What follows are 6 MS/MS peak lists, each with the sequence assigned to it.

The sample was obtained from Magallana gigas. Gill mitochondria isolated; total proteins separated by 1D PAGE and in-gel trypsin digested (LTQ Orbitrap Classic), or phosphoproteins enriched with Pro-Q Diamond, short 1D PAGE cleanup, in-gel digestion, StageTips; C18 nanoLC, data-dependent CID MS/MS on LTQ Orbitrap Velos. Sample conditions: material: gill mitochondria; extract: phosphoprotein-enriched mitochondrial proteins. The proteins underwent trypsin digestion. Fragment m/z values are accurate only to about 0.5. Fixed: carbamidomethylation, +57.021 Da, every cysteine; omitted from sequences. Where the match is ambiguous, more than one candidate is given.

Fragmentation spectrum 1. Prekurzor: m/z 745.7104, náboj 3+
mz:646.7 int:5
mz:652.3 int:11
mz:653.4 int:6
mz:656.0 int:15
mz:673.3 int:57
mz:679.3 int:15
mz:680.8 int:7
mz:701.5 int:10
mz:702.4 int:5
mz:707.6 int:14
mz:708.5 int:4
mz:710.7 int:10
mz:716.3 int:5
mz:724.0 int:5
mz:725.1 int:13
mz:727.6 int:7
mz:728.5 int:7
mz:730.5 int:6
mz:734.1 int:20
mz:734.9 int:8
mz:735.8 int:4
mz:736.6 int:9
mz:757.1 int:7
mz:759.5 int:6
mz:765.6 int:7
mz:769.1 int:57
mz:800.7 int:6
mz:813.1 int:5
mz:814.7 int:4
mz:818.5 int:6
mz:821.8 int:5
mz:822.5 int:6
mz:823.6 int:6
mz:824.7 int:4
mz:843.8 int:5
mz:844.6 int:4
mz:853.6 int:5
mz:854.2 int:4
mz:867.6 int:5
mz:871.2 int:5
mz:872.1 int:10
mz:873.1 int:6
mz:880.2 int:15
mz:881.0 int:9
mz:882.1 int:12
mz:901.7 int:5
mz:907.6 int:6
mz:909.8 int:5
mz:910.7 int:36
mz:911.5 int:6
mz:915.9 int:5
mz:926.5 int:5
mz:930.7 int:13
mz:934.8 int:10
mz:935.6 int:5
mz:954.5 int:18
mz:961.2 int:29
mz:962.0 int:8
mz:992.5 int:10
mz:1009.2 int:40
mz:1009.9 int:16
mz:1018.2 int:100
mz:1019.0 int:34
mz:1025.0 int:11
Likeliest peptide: SLNTGNMVETELKDLTDNLK, 90%
Share of listed intensity explained: 25%
Observed mass: 2234.109 Da
Order taken from the database: S1-L2, N6-K13, D14-K20
Ions assigned: 679.3 y18^3, 818.5 y7, 882.1 y15^2, 910.7 y16^2, 961.2 y17^2, 1018.2 y18^2

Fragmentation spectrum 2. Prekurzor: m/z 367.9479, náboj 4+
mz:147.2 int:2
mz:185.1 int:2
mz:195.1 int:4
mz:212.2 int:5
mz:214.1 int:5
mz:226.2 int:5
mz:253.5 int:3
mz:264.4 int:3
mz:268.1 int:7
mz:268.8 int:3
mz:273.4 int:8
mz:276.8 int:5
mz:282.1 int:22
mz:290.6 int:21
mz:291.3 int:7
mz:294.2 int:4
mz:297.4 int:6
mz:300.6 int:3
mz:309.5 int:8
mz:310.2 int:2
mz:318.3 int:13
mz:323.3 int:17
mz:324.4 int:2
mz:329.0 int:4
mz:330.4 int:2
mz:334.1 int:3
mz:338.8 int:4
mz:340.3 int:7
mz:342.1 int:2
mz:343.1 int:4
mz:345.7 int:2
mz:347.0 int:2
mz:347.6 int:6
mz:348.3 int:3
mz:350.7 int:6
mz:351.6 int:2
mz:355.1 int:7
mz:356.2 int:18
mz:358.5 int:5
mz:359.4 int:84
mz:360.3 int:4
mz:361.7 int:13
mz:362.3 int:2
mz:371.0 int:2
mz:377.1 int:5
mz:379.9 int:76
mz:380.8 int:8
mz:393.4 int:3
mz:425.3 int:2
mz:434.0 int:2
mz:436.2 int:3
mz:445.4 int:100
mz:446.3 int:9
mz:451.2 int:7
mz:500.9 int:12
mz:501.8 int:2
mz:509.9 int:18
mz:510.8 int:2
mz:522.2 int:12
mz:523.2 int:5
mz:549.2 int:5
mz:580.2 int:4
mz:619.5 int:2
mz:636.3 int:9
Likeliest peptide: GHQQEMLTQIRK, 99%
Share of listed intensity explained: 45%
Observed mass: 1467.762 Da
Order taken from the database: G1-H2, L7-R11
Ions assigned: 147.2 y1, 195.1 b2, 290.6 b5^2, 323.3 b3 or y5^2, 356.2 b6^2, 379.9 y6^2, 445.4 y7^2, 451.2 b4, 500.9 y8-H2O^2, 509.9 y8^2, 580.2 b5

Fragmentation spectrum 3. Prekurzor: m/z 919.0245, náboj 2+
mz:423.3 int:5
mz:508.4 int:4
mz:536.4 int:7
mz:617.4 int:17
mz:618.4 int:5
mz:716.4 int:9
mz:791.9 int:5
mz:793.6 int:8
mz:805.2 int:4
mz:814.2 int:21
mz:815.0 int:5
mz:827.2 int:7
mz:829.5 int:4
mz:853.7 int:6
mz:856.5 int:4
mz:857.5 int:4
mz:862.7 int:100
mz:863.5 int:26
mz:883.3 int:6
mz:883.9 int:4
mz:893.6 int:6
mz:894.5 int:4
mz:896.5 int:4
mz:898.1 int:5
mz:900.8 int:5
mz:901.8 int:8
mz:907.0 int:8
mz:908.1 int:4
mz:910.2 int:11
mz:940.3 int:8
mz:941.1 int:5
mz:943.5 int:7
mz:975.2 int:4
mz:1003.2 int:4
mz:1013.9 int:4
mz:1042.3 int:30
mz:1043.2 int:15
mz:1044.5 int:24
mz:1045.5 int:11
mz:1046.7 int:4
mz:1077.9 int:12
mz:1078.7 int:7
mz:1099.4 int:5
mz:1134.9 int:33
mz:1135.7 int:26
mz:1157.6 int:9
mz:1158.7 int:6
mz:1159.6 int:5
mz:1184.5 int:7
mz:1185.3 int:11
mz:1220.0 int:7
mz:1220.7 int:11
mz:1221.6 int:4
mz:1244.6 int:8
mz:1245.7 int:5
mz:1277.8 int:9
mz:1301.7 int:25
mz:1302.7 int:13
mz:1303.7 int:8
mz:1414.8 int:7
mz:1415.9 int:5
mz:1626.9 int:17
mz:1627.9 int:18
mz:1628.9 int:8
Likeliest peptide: LPPDIGSLTNLVSLELR, 99%
Share of listed intensity explained: 53%
Observed mass: 1836.034 Da
Order taken from the database: P3-D4, S13-R17
Ions assigned: 423.3 b4, 508.4 a5, 536.4 b5, 617.4 y5, 618.4 y5 M+1, 716.4 y6, 793.6 b8, 814.2 y15^2, 829.5 y7, 862.7 y16^2, 894.5 b9, 910.2 precursor-H2O^2, 943.5 y8, 1044.5 y9, 1045.5 y9 M+1, 1157.6 y10, 1158.7 y10 M+1, 1220.7 b12, 1221.6 b12 M+1, 1244.6 y11, 1245.7 y11 M+1, 1301.7 y12, 1302.7 y12 M+1, 1414.8 y13, 1415.9 y13 M+1, 1626.9 y15, 1627.9 y15 M+1

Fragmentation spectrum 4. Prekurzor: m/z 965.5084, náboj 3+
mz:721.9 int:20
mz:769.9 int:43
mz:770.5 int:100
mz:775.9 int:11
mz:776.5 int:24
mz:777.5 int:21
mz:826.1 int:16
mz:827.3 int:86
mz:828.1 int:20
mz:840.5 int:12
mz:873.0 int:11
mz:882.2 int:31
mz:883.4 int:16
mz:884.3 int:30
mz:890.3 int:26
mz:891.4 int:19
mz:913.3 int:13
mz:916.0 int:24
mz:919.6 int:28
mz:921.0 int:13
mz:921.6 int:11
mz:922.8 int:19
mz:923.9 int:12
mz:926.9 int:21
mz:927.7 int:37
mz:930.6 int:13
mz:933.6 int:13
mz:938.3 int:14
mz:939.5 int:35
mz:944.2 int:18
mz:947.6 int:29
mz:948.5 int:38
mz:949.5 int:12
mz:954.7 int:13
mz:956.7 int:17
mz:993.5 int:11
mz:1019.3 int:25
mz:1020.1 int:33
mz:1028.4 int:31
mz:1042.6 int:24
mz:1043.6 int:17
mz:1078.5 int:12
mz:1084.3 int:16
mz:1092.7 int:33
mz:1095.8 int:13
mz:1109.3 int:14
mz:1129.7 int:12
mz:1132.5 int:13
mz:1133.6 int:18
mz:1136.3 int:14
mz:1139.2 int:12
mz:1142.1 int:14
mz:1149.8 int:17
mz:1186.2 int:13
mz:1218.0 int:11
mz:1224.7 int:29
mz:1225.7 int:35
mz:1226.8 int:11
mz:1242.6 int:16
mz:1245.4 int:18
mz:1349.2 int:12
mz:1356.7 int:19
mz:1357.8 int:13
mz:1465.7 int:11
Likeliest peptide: DAILSIVGAMASLNPPVLLENPDNQFR, 90%
Share of listed intensity explained: 29%
Observed mass: 2893.503 Da
Order taken from the database: D1-A9, M10-A11, N21-R27
Ions assigned: 769.9 y13^2, 775.9 b16^2, 827.3 y14^2, 840.5 b9, 882.2 b18^2, 890.3 y7, 1019.3 y8, 1028.4 y18^2, 1042.6 b11, 1043.6 b11 M+1, 1129.7 b12, 1132.5 y9, 1242.6 b13, 1245.4 y10, 1356.7 b14, 1357.8 b14 M+1

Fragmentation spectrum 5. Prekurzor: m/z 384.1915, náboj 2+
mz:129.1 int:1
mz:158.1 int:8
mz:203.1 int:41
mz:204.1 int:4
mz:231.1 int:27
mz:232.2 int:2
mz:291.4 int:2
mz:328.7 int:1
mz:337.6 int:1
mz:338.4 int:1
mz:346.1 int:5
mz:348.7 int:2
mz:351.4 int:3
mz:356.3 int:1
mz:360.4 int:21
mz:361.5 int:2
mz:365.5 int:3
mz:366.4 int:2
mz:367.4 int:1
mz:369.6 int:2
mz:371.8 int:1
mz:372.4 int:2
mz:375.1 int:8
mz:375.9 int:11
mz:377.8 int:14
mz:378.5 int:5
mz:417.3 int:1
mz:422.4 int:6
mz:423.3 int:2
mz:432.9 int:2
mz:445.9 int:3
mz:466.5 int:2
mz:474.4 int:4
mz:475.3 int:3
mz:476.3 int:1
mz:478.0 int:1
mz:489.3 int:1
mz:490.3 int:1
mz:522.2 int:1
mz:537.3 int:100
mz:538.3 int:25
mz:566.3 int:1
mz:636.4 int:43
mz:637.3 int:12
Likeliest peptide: MVDAGFK, 99%
Share of listed intensity explained: 72%
Observed mass: 766.368 Da
Order taken from the database: F6-K7
Ions assigned: 203.1 a2, 231.1 b2, 346.1 b3, 351.4 y3, 375.1 precursor-H2O^2, 422.4 y4, 423.3 y4 M+1, 474.4 b5, 537.3 y5, 538.3 y5 M+1, 636.4 y6, 637.3 y6 M+1

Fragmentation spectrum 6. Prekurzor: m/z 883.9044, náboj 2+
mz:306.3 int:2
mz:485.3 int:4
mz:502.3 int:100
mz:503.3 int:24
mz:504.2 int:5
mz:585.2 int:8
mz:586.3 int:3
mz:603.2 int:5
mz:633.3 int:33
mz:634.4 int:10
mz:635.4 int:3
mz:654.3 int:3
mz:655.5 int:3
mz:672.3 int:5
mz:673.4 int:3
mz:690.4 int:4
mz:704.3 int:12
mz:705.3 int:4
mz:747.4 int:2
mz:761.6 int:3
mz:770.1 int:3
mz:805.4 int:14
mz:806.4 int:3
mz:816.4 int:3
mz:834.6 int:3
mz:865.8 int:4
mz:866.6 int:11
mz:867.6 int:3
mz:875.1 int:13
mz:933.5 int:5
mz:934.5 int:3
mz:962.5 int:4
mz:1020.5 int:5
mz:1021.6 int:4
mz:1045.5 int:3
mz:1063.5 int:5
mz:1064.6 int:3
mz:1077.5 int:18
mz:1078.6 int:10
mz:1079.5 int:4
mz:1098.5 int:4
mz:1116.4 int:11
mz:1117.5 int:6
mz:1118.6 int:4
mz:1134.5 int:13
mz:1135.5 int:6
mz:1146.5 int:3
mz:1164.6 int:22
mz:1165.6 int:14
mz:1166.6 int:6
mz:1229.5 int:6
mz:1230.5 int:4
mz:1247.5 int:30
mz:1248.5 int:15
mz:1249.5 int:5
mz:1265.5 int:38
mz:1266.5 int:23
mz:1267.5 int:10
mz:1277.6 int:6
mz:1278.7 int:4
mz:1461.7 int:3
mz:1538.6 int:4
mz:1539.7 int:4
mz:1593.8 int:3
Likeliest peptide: SDDATLSGSQTAMPVMR, 99%
Share of listed intensity explained: 80%
Observed mass: 1765.794 Da
Order taken from the database: S1-T5, P14-V15, M16-R17
Ions assigned: 306.3 y2, 485.3 y4-NH3, 502.3 y4, 503.3 y4 M+1, 585.2 b6-H2O, 603.2 b6, 633.3 y5, 634.4 y5 M+1, 672.3 b7-H2O, 673.4 b7-H2O M+1, 690.4 b7, 704.3 y6, 705.3 y6 M+1, 747.4 b8, 805.4 y7, 816.4 b9-H2O, 875.1 precursor-H2O^2, 933.5 y8, 962.5 b10, 1020.5 y9, 1021.6 y9 M+1, 1045.5 b11-H2O, 1063.5 b11, 1064.6 b11 M+1, 1077.5 y10, 1078.6 y10 M+1, 1116.4 b12-H2O, 1134.5 b12, 1135.5 b12 M+1, 1146.5 y11-H2O, 1164.6 y11, 1165.6 y11 M+1, 1247.5 b13-H2O, 1265.5 b13, 1266.5 b13 M+1, 1277.6 y12, 1278.7 y12 M+1, 1461.7 b15